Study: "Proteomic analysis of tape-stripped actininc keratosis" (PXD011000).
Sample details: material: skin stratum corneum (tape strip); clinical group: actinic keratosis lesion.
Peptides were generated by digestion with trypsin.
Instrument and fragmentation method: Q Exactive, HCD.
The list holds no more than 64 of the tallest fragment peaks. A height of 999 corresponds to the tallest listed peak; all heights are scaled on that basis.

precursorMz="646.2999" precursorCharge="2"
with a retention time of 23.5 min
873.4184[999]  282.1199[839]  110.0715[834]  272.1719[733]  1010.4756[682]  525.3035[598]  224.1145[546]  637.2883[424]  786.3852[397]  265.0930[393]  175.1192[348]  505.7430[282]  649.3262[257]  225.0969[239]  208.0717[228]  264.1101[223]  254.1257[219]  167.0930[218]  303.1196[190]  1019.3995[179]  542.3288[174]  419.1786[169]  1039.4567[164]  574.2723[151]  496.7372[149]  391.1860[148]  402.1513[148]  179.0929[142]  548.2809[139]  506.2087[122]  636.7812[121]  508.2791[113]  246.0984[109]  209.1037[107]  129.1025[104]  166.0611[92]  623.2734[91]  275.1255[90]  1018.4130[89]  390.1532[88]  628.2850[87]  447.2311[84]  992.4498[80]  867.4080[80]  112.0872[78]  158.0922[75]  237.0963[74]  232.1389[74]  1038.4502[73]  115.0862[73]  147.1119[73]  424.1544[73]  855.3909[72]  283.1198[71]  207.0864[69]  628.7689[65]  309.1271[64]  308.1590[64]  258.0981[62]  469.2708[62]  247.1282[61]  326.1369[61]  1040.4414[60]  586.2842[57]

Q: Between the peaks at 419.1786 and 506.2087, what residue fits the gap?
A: Between the peaks lies a gap of 87.0301, matching serine (S), for which the residue mass is 87.0320.

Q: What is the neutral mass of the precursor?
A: Using (m/z − 1.00728) × 2, the mass is 1290.585 Da.

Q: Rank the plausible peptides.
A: GSHHSHTTSQGR (confidence 99%)

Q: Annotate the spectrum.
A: imm(H) at 110.0715, imm(R-NH3) at 112.0872, y_1-NH3 at 158.0922, y_1 at 175.1192, int SH-H2O at 207.0864, int SH at 225.0969, y_2 at 232.1389, int HH-CO at 247.1282, a_3 at 254.1257, b_3-H2O at 264.1101, int HH at 275.1255, b_3 at 282.1199, a_4 at 391.1860, b_4 at 419.1786, y_4 at 447.2311, y_9-H2O++ at 496.7372, y_9++ at 505.7430, b_5 at 506.2087, y_5 at 548.2809, y_10++ at 574.2723, precursor-H2O++ at 637.2883, y_6 at 649.3262, y_7 at 786.3852, y_8 at 873.4184, y_9 at 1010.4756

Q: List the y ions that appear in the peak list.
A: y1, y2, y4, y5, y6, y7, y8, y9 and y10.

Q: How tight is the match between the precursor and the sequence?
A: m/z (calc) = 646.2980; error = +3.0 ppm.

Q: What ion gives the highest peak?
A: m/z 873.4184 is identified as y_8, representing the last 8 residues (SHTTSQGR), charge 1+.